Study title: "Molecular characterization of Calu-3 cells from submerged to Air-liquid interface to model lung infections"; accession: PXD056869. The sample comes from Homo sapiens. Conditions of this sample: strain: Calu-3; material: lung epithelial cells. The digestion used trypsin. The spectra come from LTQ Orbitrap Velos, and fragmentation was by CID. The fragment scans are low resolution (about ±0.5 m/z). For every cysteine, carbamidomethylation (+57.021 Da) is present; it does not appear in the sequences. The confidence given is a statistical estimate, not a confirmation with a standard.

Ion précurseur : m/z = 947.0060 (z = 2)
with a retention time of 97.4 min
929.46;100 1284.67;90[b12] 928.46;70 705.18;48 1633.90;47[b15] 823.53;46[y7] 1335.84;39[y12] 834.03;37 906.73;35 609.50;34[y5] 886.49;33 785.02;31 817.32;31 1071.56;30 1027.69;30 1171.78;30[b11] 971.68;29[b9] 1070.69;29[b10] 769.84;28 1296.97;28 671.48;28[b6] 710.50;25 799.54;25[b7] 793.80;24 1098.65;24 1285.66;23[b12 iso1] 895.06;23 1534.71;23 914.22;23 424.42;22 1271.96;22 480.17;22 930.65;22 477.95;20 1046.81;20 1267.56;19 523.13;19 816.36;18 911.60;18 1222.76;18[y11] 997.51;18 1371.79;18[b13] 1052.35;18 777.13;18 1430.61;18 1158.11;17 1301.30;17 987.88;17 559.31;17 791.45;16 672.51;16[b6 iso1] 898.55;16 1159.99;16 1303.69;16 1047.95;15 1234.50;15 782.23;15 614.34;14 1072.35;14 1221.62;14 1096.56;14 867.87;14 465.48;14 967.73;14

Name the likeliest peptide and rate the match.
VDTLEIQGDVTLSYVQI, almost certain, 99%

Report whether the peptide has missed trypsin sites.
None were missed.

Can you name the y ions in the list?
y5, y7, y11 and y12.